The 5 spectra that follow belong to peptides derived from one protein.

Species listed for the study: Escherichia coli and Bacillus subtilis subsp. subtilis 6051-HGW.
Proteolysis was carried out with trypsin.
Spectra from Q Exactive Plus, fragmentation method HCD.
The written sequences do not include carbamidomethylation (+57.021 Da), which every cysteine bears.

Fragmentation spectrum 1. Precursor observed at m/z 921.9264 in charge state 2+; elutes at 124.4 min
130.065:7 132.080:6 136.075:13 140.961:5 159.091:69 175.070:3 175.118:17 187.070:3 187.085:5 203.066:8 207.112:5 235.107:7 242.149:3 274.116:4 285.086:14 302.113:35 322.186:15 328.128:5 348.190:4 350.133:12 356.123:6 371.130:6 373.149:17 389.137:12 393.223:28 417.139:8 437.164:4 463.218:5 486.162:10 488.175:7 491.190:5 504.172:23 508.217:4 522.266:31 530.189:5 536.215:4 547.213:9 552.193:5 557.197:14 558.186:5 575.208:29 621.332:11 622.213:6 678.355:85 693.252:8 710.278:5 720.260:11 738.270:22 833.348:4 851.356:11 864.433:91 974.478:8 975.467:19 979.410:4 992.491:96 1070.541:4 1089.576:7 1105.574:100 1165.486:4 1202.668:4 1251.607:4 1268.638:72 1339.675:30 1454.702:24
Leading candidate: SDWDAYLQWGVEAFR (high)
Marked peaks:
130.065 7 ?
132.080 6 ?
136.075 13 imm Y
140.961 5 ?
159.091 69 imm W
175.070 3 a2
175.118 17 y1
187.070 3 internal DA
187.085 5 ?
203.066 8 b2
207.112 5 internal AY-CO
235.107 7 internal AY
242.149 3 internal LQ
274.116 4 internal DW-CO
285.086 14 ?
302.113 35 internal DW
322.186 15 y2
328.128 5 ?
348.190 4 internal AYL
350.133 12 internal DAY
356.123 6 ?
371.130 6 b3-H2O
373.149 17 internal WDA
389.137 12 ?
393.223 28 y3
417.139 8 internal DWD
437.164 4 ?
463.218 5 internal DAYL
486.162 10 b4-H2O
488.175 7 internal DWDA
491.190 5 ?
504.172 23 b4
508.217 4 ?
522.266 31 y4
530.189 5 ?
536.215 4 internal WDAY
547.213 9 a5
552.193 5 ?
557.197 14 b5-H2O
558.186 5 ?
575.208 29 b5
621.332 11 y5
622.213 6 ?
678.355 85 y6
693.252 8 ?
710.278 5 a6
720.260 11 b6-H2O
738.270 22 b6
833.348 4 b7-H2O
851.356 11 b7
864.433 91 y7
974.478 8 y8-H2O
975.467 19 y8-NH3
979.410 4 b8
992.491 96 y8
1070.541 4 ?
1089.576 7 ?
1105.574 100 y9
1165.486 4 b9
1202.668 4 ?
1251.607 4 y10-NH3
1268.638 72 y10
1339.675 30 y11
1454.702 24 y12

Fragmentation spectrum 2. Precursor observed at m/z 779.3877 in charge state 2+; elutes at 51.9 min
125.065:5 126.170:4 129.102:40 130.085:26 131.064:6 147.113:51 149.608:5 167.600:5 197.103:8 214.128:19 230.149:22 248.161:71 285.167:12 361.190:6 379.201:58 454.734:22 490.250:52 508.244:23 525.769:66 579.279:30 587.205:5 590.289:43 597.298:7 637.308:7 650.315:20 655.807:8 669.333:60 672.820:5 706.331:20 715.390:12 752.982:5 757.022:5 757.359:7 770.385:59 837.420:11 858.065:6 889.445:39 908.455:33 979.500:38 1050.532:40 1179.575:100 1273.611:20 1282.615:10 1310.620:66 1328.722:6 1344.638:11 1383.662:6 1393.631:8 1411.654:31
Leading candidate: GRAPTGEPAAAAEMTK (high)
Marked peaks:
125.065 5 ?
126.170 4 ?
129.102 40 y1-H2O
130.085 26 y1-NH3
131.064 6 ?
147.113 51 y1
149.608 5 ?
167.600 5 ?
197.103 8 b2-NH3
214.128 19 b2
230.149 22 y2-H2O
248.161 71 y2
285.167 12 b3
361.190 6 y3-H2O
379.201 58 y3
454.734 22 b10 2+
490.250 52 b11 2+
508.244 23 y4
525.769 66 b12 2+
579.279 30 y5
587.205 5 ?
590.289 43 b13 2+
597.298 7 ?
637.308 7 y13 2+
650.315 20 y6
655.807 8 b14 2+
669.333 60 b7
672.820 5 y14 2+
706.331 20 b15 2+
715.390 12 ?
752.982 5 ?
757.022 5 ?
757.359 7 ?
770.385 59 p-H2O 2+
837.420 11 b9
858.065 6 ?
889.445 39 y9
908.455 33 b10
979.500 38 b11
1050.532 40 b12
1179.575 100 b13
1273.611 20 y13
1282.615 10 a14
1310.620 66 b14
1328.722 6 ?
1344.638 11 y14
1383.662 6 a15
1393.631 8 ?
1411.654 31 b15

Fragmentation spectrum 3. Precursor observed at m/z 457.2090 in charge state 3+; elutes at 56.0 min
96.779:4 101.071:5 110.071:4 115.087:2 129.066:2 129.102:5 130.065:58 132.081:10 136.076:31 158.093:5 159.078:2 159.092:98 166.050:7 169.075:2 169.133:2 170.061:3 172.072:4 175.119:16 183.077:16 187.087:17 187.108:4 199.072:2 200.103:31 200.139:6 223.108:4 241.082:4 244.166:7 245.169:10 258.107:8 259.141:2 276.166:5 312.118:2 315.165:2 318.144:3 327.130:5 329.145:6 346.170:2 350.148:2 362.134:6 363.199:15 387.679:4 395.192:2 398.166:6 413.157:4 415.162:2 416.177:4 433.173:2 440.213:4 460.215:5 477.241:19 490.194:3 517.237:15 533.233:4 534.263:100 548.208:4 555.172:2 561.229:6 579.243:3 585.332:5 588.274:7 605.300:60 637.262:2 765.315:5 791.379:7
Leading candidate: AQESYWAGNSTR (high)
Marked peaks:
96.779 4 ?
101.071 5 imm Q
110.071 4 ?
115.087 2 ?
129.066 2 internal AG
129.102 5 ?
130.065 58 ?
132.081 10 ?
136.076 31 imm Y
158.093 5 y1-NH3
159.078 2 ?
159.092 98 imm W
166.050 7 ?
169.075 2 ?
169.133 2 ?
170.061 3 ?
172.072 4 internal GN
175.119 16 y1
183.077 16 b2-NH3
187.087 17 ?
187.108 4 ?
199.072 2 ?
200.103 31 b2
200.139 6 ?
223.108 4 ?
241.082 4 ?
244.166 7 ?
245.169 10 ?
258.107 8 internal QE
259.141 2 y2-NH3
276.166 5 y2
312.118 2 b3-NH3
315.165 2 ?
318.144 3 ?
327.130 5 ?
329.145 6 b3
346.170 2 y3-NH3
350.148 2 internal YW
362.134 6 ?
363.199 15 y3
387.679 4 y7-NH3 2+
395.192 2 ?
398.166 6 b4-H2O
413.157 4 ?
415.162 2 ?
416.177 4 b4
433.173 2 ?
440.213 4 ?
460.215 5 y4-NH3
477.241 19 y4
490.194 3 ?
517.237 15 y5-NH3
533.233 4 ?
534.263 100 y5
548.208 4 ?
555.172 2 ?
561.229 6 b5-H2O
579.243 3 b5
585.332 5 ?
588.274 7 y6-NH3
605.300 60 y6
637.262 2 ?
765.315 5 b6
791.379 7 y7

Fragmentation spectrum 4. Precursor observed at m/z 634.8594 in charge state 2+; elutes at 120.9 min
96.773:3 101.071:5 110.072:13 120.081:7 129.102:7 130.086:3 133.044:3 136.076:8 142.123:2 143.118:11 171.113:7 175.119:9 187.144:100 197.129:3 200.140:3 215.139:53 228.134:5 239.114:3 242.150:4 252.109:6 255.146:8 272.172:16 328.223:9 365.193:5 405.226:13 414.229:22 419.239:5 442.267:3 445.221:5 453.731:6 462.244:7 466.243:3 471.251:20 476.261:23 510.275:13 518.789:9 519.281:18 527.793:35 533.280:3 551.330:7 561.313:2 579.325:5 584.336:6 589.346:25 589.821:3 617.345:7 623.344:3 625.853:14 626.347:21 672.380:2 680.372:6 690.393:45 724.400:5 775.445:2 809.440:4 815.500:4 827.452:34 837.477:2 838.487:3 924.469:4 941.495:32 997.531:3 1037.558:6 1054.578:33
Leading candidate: TILNHTLGFPR (high)
Marked peaks:
96.773 3 ?
101.071 5 ?
110.072 13 imm H
120.081 7 imm F
129.102 7 ?
130.086 3 ?
133.044 3 ?
136.076 8 ?
142.123 2 ?
143.118 11 internal LG-CO
171.113 7 internal LG
175.119 9 y1
187.144 100 a2
197.129 3 b2-H2O
200.140 3 internal LN-CO
215.139 53 b2
228.134 5 internal LN
239.114 3 internal HT
242.150 4 ?
252.109 6 internal NH
255.146 8 y2-NH3
272.172 16 y2
328.223 9 b3
365.193 5 internal LNH
405.226 13 y7-H2O 2+
414.229 22 y7 2+
419.239 5 y3
442.267 3 b4
445.221 5 ?
453.731 6 ?
462.244 7 y8-H2O 2+
466.243 3 internal LNHT
471.251 20 y8 2+
476.261 23 y4
510.275 13 ?
518.789 9 y9-H2O 2+
519.281 18 y9-NH3 2+
527.793 35 y9 2+
533.280 3 ?
551.330 7 a5
561.313 2 b5-H2O
579.325 5 b5
584.336 6 y10 2+
589.346 25 y5
589.821 3 ?
617.345 7 ?
623.344 3 ?
625.853 14 p-H2O 2+
626.347 21 p-NH3 2+
672.380 2 y6-H2O
680.372 6 b6
690.393 45 y6
724.400 5 ?
775.445 2 b7-H2O
809.440 4 y7-H2O
815.500 4 ?
827.452 34 y7
837.477 2 ?
838.487 3 ?
924.469 4 y8-NH3
941.495 32 y8
997.531 3 ?
1037.558 6 y9-NH3
1054.578 33 y9

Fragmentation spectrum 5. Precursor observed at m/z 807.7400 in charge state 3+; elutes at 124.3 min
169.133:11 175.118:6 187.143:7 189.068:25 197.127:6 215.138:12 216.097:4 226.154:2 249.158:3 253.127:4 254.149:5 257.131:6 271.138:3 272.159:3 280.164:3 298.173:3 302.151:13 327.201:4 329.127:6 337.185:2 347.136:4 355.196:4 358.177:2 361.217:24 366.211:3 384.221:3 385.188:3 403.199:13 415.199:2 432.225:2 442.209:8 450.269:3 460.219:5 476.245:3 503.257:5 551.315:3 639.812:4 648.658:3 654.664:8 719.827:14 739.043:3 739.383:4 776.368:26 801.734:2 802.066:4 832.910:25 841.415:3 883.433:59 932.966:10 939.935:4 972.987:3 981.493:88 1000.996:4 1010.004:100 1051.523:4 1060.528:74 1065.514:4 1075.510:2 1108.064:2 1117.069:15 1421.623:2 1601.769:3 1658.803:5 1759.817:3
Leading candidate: GMLTGPVTILCWSFPREDVSR (high)
Marked peaks:
169.133 11 internal PV-CO
175.118 6 y1
187.143 7 internal LT-CO
189.068 25 b2
197.127 6 internal PV
215.138 12 internal LT
216.097 4 ?
226.154 2 ?
249.158 3 ?
253.127 4 ?
254.149 5 internal GPV
257.131 6 ?
271.138 3 ?
272.159 3 internal LTG
280.164 3 internal PVT-H2O
298.173 3 internal PVT
302.151 13 b3
327.201 4 ?
329.127 6 ?
337.185 2 ?
347.136 4 ?
355.196 4 internal TGPV
358.177 2 ?
361.217 24 y3
366.211 3 ?
384.221 3 ?
385.188 3 b4-H2O
403.199 13 b4
415.199 2 ?
432.225 2 a5
442.209 8 b5-H2O
450.269 3 ?
460.219 5 b5
476.245 3 y4
503.257 5 y8 2+
551.315 3 ?
639.812 4 y10 2+
648.658 3 ?
654.664 8 ?
719.827 14 y11 2+
739.043 3 ?
739.383 4 b8-H2O
776.368 26 y12 2+
801.734 2 p-H2O 3+
802.066 4 p-NH3 3+
832.910 25 y13 2+
841.415 3 y7-NH3
883.433 59 y14 2+
932.966 10 y15 2+
939.935 4 ?
972.987 3 y16-NH3 2+
981.493 88 y16 2+
1000.996 4 y17-H2O 2+
1010.004 100 y17 2+
1051.523 4 y18-H2O 2+
1060.528 74 y18 2+
1065.514 4 ?
1075.510 2 y9-NH3
1108.064 2 y19-H2O 2+
1117.069 15 y19 2+
1421.623 2 y11-NH3
1601.769 3 ?
1658.803 5 ?
1759.817 3 ?

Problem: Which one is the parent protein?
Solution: 5-methyltetrahydropteroyltriglutamate--homocysteine methyltransferase (metE, Q8X8L5, Escherichia coli).

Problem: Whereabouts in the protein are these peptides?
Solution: TILNHTLGFPR (2-12), AQESYWAGNSTR (22-33), GRAPTGEPAAAAEMTK (102-117), GMLTGPVTILCWSFPREDVSR (550-570), SDWDAYLQWGVEAFR (612-626).

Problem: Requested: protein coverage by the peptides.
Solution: Coverage 10% (75/753 residues).